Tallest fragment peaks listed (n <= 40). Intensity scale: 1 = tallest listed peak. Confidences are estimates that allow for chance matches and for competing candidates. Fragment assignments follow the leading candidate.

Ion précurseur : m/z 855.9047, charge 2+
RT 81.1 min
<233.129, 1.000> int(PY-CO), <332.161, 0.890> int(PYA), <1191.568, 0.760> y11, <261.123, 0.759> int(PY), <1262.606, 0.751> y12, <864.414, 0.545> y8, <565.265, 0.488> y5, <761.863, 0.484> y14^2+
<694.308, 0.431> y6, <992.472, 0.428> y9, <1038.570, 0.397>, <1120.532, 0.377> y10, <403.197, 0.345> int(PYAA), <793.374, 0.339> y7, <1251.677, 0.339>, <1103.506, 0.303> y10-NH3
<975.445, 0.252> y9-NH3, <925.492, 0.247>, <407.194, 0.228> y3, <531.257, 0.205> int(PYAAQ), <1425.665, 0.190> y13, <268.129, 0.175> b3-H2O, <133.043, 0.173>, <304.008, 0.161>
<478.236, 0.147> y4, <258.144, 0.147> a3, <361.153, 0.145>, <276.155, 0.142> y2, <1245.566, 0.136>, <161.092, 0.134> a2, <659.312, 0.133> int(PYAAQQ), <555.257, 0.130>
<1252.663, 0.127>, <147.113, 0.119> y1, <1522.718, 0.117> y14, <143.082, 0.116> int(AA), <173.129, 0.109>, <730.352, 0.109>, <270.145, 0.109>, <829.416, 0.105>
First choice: STPYAAQQAVESAMEK
Confidence: 99%
Calculated mass: 1709.7931 Da | Mass error: +1.0 ppm | Matched intensity: 81% | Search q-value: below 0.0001 | Neutral mass: 1709.795 Da | Order not fixed by the main ion series: S1-T2

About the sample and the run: Sample source (organism): Helicobacter cinaedi CCUG 18818 = ATCC BAA-847. Bacterial cells lysed in SDS/urea, reduced with DTT, alkylated with iodoacetamide, trypsin digested, StageTip desalted; nanoLC on 50 cm C18 column, Q Exactive HF-X DDA top-15 HCD; Mascot and X! Tandem search. Digestion: trypsin.